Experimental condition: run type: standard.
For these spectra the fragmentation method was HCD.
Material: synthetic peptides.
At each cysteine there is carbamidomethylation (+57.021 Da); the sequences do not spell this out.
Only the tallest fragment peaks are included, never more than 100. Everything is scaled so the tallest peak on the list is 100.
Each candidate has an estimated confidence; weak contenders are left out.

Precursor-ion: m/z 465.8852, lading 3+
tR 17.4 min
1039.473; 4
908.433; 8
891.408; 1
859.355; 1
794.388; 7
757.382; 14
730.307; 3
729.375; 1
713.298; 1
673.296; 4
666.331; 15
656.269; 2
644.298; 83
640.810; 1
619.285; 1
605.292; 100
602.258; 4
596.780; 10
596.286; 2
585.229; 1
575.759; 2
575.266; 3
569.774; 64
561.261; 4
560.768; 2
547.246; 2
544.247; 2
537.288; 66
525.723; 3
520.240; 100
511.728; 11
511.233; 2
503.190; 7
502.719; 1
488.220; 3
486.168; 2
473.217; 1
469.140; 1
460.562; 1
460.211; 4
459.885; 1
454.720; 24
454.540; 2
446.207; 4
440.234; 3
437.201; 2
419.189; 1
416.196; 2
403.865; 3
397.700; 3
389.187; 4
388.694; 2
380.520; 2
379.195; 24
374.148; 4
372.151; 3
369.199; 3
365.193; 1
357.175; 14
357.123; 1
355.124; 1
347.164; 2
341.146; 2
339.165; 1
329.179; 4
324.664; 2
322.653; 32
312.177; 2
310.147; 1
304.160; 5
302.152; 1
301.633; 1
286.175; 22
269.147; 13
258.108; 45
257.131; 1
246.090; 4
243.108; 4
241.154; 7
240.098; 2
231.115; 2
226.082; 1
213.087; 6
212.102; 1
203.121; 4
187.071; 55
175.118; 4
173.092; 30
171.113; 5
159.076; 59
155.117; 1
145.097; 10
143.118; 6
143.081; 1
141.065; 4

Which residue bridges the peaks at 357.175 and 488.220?
The gap equals 131.045 and corresponds to methionine (M), which has a residue mass of 131.040.

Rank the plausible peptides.
DAAVMNQEPAGHR (confidence 99%)

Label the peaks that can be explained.
175.118: y1; 312.177: y2; 369.199: y3; 440.234: y4; 537.288: y5; 269.147: y5(2+); 666.331: y6; 794.388: y7; 397.700: y7(2+); 908.433: y8; 454.720: y8(2+); 1039.473: y9; 520.240: y9(2+); 569.774: y10(2+); 605.292: y11(2+); 403.865: y11(3+); 640.810: y12(2+); 187.071: b2; 258.108: b3; 357.175: b4; 488.220: b5; 602.258: b6; 859.355: b8; 324.664: y6-18(2+); 388.694: y7-18(2+); 389.187: y7-17(2+); 891.408: y8-17; 446.207: y8-17(2+); 511.233: y9-18(2+); 511.728: y9-17(2+); 560.768: y10-18(2+); 561.261: y10-17(2+); 596.286: y11-18(2+); 596.780: y11-17(2+); 240.098: b3-18; 339.165: b4-18; 585.229: b6-17; 159.076: a2; 329.179: a4; 459.885: parent-18(3+); 460.211: parent-17(3+); 143.081: int AA; 143.118: int AV-28; 171.113: int AV; 203.121: int VM-28; 231.115: int VM; 243.108: int NQ; 246.090: int MN; 302.152: int AVM; 372.151: int NQE; 374.148: int MNQ; 416.196: int AVMN; 473.217: int VMNQ; 503.190: int MNQE